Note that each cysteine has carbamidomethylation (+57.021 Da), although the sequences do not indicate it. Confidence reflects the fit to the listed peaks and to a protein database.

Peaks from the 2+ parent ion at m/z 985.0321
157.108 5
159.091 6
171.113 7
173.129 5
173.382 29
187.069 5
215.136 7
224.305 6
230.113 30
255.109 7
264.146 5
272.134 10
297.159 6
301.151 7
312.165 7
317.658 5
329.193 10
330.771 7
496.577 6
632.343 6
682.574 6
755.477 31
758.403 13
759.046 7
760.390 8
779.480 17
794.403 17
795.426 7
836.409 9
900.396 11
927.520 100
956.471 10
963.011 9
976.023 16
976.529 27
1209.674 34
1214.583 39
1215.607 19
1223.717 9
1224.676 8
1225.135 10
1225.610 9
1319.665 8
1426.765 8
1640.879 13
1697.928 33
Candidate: DRPFLMPIEDVLTIPGR
Estimated confidence: strong
Also possible: none in contention
Modified residues: none
Calculated mass: 1968.0503 Da
Error: -0.3 ppm
Source protein: Elongation factor Tu (tuf, A0A0D8FWX0)
Stretches of unproven order: P3-M6, P7-D10, V11-L12, T13-I14, P15-R17
Ion assignments:
ion	m/z
y16++	927.520
b10+	1214.583
y11+	1209.674
y15+	1697.928
y7+	755.477
precursor-NH3++	976.529
precursor-H2O++	976.023
b14+	1640.879
y3+	329.193
b2+	272.134
b12+	1426.765
b6+	760.390
b2-NH3+	255.109
y3-NH3+	312.165
y1-H2O+	157.108

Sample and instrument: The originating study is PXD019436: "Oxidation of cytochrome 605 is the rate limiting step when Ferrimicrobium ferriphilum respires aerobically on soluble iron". Organism: Ferrimicrobium acidiphilum DSM 19497. Recorded for this sample: strain: DSM 19497; material: cells. enzyme=trypsin. Fragment spectra were generated by HCD and measured on Orbitrap Fusion.